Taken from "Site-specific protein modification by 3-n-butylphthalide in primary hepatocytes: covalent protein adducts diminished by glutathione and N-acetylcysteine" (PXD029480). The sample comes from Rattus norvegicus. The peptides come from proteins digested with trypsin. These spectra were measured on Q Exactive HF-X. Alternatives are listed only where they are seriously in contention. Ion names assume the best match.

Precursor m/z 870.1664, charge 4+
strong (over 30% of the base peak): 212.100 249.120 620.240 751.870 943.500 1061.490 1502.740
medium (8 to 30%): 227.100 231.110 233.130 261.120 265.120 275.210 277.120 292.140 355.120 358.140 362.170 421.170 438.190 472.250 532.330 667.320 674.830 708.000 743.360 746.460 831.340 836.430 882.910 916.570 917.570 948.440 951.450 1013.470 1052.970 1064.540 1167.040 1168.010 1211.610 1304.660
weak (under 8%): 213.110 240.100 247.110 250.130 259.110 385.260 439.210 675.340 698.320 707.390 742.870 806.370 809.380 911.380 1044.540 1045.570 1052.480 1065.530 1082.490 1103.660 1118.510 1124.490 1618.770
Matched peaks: no ion series assigned
Proposed sequence: no reliable match
Measured neutral mass: 3476.636 Da